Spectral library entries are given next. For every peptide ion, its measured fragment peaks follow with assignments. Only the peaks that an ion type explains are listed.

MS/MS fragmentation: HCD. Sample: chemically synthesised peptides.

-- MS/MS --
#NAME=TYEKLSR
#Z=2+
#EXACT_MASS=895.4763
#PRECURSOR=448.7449
|Peak m/z|abundance|label|
|---|---|---|
|237.1230|100|a2|
|632.3720|64|y5|
|175.1189|60|y1|
|503.3290|42|y4|
|136.0757|39|imm Y|
|375.2347|24|y3|
|265.1177|17|b2|
|158.0922|14|y1-17|
|112.0869|14|imm R-17|
|262.1505|12|y2|
|614.3638|10|y5-18|
|795.4390|9|y6|
|615.3481|8|y5-17|
|398.2201|8|y6(2+)|
|307.6854|8|y5-18(2+)|
Confidence: 99%